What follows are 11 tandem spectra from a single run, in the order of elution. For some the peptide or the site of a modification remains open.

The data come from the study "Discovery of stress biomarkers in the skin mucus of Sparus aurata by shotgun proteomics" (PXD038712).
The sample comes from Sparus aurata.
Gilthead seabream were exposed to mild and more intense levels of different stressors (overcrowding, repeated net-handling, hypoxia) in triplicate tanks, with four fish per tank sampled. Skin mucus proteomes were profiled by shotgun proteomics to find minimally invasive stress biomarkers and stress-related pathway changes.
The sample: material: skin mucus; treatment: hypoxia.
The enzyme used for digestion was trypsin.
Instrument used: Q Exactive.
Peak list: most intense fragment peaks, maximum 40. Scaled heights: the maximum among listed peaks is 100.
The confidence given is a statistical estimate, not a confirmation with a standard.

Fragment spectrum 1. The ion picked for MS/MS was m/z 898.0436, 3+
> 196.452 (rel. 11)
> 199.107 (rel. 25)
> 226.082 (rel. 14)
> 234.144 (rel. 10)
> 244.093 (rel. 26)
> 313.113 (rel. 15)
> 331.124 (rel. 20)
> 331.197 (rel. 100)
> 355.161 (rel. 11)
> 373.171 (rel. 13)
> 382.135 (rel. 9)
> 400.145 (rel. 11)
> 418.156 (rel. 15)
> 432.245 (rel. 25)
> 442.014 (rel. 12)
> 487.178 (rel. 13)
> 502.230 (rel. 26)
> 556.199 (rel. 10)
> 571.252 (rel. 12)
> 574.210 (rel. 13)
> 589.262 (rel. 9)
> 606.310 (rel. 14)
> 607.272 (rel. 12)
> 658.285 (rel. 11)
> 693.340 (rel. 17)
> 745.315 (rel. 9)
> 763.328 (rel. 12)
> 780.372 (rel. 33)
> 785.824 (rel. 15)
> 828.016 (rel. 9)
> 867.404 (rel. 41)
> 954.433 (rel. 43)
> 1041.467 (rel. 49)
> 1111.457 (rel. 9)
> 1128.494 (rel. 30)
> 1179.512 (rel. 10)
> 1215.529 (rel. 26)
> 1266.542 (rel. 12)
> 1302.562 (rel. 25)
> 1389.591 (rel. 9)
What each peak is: -
Likeliest peptide: unknown

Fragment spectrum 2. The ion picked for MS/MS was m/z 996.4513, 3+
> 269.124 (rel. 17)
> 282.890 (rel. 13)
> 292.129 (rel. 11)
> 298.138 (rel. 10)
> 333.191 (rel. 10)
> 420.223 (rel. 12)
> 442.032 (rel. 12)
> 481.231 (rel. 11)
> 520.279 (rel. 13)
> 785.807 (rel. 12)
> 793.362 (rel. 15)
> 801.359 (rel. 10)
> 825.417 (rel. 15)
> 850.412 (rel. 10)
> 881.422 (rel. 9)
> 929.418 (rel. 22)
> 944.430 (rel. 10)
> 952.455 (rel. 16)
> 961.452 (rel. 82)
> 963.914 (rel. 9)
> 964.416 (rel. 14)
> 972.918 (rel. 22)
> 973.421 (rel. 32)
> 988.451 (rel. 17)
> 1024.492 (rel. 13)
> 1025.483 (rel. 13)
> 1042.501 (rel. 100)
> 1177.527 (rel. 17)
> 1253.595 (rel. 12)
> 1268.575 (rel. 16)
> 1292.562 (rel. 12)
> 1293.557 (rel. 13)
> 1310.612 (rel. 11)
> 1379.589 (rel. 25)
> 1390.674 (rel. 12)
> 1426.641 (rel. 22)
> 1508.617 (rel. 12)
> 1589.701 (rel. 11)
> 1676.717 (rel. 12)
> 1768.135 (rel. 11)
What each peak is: -
Likeliest peptide: no reliable match

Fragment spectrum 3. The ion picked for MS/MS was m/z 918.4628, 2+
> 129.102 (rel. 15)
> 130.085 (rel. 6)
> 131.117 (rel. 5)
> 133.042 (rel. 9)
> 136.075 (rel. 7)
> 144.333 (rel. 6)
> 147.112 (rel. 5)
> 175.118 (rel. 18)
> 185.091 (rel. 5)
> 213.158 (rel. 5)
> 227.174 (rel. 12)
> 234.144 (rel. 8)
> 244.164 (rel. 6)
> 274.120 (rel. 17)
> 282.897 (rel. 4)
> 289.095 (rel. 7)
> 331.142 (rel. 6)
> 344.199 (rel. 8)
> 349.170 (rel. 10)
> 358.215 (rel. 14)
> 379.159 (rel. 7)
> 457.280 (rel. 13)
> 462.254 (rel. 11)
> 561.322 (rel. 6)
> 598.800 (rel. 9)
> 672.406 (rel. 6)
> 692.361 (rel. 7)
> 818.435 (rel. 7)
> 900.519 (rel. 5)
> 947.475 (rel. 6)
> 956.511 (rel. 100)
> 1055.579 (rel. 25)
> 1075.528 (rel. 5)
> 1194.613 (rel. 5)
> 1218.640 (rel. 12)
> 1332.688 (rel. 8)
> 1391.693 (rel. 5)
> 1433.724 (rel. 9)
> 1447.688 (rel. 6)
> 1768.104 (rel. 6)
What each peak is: -
Likeliest peptide: no reliable match

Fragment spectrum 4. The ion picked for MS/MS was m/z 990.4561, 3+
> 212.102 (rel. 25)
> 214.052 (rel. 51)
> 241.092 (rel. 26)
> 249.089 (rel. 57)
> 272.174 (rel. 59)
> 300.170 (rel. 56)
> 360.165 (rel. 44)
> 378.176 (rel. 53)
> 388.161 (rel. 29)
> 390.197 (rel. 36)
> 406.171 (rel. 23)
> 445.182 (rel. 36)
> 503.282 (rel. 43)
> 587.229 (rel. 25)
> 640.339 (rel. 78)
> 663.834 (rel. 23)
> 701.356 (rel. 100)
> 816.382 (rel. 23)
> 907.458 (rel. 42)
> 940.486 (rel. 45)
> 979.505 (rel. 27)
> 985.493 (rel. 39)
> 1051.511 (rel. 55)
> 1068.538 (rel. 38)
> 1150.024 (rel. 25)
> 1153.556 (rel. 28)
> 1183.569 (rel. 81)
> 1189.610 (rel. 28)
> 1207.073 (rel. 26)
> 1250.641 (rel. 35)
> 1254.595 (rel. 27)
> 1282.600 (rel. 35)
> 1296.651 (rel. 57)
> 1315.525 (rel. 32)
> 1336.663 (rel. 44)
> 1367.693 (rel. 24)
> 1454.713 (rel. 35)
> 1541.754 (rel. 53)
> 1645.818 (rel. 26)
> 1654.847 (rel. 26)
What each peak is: -
Likeliest peptide: no reliable match

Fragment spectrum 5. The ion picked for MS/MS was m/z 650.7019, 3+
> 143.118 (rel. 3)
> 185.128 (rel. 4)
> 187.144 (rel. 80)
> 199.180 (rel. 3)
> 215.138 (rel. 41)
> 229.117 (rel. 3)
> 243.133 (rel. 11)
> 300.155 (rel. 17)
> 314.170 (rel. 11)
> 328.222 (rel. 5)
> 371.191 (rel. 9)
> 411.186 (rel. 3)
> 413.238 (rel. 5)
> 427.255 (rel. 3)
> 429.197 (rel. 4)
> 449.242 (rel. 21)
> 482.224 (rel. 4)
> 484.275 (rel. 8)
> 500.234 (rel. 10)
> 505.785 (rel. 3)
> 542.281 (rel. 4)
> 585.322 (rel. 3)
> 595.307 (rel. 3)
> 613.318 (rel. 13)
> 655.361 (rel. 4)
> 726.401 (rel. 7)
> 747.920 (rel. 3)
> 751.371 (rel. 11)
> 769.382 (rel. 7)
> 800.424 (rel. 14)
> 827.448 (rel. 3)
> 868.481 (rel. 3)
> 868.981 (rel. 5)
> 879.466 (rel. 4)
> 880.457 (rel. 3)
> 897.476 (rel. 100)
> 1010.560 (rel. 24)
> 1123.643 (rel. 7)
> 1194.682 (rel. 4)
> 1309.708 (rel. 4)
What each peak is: -
Likeliest peptide: not identified

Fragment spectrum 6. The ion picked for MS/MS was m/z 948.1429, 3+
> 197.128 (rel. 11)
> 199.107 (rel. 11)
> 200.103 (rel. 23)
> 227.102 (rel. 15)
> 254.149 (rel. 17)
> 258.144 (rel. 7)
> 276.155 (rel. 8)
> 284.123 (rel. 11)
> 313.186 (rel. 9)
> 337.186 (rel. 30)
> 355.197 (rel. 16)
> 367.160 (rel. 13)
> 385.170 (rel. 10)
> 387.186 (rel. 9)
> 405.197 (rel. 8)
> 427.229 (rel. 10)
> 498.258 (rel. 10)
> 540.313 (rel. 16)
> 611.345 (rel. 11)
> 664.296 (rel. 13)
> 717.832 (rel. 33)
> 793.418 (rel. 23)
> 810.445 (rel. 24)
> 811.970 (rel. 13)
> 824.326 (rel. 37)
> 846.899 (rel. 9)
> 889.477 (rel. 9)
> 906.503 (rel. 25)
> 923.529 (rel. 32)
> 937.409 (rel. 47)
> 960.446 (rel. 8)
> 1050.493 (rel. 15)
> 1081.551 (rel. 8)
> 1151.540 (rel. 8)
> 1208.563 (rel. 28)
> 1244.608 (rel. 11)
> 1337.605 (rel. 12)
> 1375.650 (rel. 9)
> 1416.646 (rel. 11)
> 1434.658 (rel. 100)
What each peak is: -
Likeliest peptide: not identified

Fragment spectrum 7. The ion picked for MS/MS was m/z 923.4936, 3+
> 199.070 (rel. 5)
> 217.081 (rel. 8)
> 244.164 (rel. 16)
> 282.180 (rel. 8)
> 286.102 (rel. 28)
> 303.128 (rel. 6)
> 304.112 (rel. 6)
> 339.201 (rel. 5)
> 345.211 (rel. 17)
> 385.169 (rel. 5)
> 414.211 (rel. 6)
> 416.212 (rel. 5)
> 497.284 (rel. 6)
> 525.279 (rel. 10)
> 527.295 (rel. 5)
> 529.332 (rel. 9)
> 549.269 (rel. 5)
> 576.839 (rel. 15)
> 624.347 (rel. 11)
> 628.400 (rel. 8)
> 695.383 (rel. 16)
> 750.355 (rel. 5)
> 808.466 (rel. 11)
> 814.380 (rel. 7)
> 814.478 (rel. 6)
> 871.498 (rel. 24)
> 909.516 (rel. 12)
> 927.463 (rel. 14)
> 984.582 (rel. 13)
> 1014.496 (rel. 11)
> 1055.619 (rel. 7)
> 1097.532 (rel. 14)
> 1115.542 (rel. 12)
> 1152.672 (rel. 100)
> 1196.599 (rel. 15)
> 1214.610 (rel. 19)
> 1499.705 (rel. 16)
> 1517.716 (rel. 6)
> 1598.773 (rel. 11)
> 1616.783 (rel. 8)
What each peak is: -
Likeliest peptide: not identified

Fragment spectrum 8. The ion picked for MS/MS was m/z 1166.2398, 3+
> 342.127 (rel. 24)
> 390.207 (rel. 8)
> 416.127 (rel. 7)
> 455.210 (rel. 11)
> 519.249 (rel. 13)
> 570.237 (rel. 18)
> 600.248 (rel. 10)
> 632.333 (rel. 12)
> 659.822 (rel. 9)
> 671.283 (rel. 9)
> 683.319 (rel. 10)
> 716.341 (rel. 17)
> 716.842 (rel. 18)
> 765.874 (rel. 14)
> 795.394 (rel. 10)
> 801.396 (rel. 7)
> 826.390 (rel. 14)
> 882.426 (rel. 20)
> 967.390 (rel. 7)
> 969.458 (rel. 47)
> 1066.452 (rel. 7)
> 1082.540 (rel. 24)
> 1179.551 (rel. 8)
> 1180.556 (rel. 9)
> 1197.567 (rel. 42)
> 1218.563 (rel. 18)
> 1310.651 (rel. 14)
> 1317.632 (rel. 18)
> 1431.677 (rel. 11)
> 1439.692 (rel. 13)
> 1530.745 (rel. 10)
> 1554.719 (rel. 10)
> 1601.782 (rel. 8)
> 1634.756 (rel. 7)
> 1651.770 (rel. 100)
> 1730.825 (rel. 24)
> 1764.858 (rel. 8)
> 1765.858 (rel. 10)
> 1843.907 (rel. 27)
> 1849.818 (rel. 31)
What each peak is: -
Likeliest peptide: no peptide assigned

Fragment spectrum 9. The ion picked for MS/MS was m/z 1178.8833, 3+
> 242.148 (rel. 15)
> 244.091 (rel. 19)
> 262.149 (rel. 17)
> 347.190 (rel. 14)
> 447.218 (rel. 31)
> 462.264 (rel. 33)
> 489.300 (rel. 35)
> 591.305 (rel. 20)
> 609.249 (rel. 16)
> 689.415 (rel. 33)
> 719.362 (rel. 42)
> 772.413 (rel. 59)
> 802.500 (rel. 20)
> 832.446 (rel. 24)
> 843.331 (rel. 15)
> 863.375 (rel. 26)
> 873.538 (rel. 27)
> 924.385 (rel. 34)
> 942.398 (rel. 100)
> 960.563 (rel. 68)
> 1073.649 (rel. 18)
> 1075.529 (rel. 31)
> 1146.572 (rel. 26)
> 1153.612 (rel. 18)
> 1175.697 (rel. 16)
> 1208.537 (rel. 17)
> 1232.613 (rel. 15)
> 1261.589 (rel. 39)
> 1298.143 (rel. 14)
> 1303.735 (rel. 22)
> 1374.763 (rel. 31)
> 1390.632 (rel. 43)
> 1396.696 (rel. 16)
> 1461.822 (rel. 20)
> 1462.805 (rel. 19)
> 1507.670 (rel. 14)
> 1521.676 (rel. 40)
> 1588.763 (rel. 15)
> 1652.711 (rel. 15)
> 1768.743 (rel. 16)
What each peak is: -
Likeliest peptide: unidentified

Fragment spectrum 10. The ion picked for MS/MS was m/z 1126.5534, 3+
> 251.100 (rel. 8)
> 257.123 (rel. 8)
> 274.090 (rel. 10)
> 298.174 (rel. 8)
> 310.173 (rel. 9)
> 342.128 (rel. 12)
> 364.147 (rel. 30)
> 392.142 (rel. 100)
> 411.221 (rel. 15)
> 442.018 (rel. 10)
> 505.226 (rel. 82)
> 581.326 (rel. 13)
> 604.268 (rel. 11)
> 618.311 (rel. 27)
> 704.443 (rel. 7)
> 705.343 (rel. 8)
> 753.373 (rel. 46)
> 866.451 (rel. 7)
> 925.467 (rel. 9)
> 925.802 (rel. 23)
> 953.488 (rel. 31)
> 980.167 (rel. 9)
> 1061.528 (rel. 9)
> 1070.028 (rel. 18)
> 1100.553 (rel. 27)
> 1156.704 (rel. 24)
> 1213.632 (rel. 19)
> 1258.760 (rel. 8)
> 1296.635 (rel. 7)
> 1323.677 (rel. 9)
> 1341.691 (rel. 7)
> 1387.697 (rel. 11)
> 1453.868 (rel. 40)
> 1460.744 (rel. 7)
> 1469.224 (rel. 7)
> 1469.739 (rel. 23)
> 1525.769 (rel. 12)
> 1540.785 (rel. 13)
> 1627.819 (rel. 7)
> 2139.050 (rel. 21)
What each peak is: -
Likeliest peptide: no confident match

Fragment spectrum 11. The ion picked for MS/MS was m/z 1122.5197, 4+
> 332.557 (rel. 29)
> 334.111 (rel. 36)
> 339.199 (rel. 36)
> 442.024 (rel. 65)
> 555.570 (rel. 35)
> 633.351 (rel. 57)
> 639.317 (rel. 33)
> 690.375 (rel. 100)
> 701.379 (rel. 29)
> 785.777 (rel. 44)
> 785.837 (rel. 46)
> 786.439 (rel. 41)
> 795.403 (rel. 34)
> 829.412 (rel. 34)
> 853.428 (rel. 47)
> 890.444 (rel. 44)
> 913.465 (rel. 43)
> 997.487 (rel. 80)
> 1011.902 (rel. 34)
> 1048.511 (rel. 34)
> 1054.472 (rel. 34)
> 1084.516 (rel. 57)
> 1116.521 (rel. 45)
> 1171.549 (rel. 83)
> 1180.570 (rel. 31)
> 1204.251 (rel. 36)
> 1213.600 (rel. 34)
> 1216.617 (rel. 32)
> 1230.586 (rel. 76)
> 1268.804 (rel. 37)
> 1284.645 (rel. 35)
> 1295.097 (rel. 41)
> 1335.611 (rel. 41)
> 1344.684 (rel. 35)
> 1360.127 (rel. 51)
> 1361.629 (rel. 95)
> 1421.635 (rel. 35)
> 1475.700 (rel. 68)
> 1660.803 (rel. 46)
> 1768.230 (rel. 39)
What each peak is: -
Likeliest peptide: no reliable match